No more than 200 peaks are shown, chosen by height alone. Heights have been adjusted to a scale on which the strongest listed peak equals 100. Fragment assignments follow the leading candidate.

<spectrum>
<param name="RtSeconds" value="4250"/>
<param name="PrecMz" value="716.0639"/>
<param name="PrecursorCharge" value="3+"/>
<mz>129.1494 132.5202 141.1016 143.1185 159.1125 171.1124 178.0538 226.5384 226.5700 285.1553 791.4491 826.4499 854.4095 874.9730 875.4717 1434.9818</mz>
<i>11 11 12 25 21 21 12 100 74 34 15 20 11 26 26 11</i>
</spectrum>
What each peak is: 143.1185 a2, 171.1124 b2, 285.1553 b3, 826.4499 y15++, 874.9730 y16++, 875.4717 y16++ iso1
What it could be:
#1 GLNLPASTLNTEKGIEYVVK | 60%
#2 none of these | 40%

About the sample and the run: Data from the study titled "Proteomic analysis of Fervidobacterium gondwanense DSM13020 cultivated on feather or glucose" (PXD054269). Sample: Fervidobacterium gondwanense DSM 13020. Recorded for this sample: strain: DSM 13020; genome: CP126501. The peptides result from digestion with trypsin. Tandem mass spectra were obtained on Orbitrap Exploris 480.